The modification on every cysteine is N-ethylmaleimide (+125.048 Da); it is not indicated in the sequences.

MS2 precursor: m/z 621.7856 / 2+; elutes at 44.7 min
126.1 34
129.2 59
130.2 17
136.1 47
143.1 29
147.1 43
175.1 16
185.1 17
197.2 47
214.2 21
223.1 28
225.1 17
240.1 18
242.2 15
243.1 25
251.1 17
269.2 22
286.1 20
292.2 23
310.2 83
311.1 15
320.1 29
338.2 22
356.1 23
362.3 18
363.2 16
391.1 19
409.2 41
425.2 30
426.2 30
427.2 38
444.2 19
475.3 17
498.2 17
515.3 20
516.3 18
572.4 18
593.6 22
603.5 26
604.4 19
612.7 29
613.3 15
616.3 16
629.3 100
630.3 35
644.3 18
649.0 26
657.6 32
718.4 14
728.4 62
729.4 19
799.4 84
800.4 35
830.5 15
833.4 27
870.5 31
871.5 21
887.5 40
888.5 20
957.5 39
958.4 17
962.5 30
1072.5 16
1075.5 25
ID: [+42.0106]-QDSAAVGFDYK, probability 0.85; something unlisted, probability 0.15
Mods: acetylation on the N-terminus
Calculated mass: 1241.5564 Da
Precursor mass error: +0.2 ppm
Share of listed intensity explained: 54%
Bond coverage: 10 of 10
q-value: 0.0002
From protein: Src substrate cortactin (CTTN, Q14247)
Organism: Homo sapiens
Order not shown by the fragments: none
Assigned peaks: 629.3 is y5, 799.4 is y7, 310.2 is y2, 728.4 is y6, 129.2 is y1-H2O, 136.1 is Imm-Y, 147.1 is y1, 957.5 is y9, 427.2 is b4-NH3, 630.3 is y5 M+1, 800.4 is y7 M+1, 870.5 is y8, 425.2 is y3, 143.1 is a1, 612.7 is precursor-H2O^2, 356.1 is b3-NH3, 292.2 is y2-H2O, 269.2 is b2-NH3, 871.5 is y8 M+1, 515.3 is b5, 286.1 is b2, 444.2 is b4, 729.4 is y6 M+1, 572.4 is y4, 958.4 is y9 M+1, 498.2 is b5-NH3, 1072.5 is y10

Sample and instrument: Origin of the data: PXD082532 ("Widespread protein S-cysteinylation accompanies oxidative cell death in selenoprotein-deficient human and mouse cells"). The study covers Homo sapiens and Mus musculus. In situ TCA precipitation, lysis with NEM thiol blocking, acetone re-precipitation, in-gel trypsin digestion; C18 nanoLC 130-min gradient, Orbitrap Fusion Lumos with FAIMS (-40/-55/-70 V), DDA with HCD and ion-trap MS2. Sample details: extract: in-gel tryptic digest. The protease here was trypsin. Setup: Orbitrap Fusion Lumos, HCD. Fragment masses are of low resolution, good to about 0.5 m/z.